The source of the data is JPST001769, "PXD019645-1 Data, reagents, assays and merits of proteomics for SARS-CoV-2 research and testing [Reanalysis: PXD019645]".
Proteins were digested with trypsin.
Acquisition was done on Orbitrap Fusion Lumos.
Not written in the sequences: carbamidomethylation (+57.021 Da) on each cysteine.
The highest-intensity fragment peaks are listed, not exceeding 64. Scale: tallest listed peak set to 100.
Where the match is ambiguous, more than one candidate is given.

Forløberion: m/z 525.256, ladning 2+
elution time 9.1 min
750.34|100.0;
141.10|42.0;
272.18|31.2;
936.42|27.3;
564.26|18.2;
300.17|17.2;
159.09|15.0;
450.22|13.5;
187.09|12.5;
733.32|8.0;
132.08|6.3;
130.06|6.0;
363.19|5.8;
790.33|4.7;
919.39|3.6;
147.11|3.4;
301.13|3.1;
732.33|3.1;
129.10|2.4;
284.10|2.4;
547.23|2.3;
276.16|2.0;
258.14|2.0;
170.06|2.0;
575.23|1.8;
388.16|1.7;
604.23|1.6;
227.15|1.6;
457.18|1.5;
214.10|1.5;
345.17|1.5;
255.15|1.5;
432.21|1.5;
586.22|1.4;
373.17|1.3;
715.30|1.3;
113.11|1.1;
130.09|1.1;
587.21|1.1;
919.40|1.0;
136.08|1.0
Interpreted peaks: 147.11 is y1 +K, 276.16 is y2 +E, 363.19 is y3 +S, 450.22 is y4 +S, 564.26 is y5 +N, 750.34 is y6 +W, 936.42 is y7 +W, 300.17 is b2 +LW, 129.10 is y1-18, 130.09 is y1-17, 258.14 is y2-18, 345.17 is y3-18, 432.21 is y4-18, 547.23 is y5-17, 732.33 is y6-18, 733.32 is y6-17, 919.39 is y7-17, 272.18 is a2, 301.13 is internal WN, 373.17 is internal WW, 388.16 is internal WNS, 159.09 is immonium W
Call: LWWNSSEK [0.99]
Formula: C49H68N12O14
Calculated monoisotopic mass: 1048.4978 Da
Share of listed intensity explained: 74%
Backbone bonds with an ion: 7 of 7
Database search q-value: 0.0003
Measured neutral mass: 1048.497 Da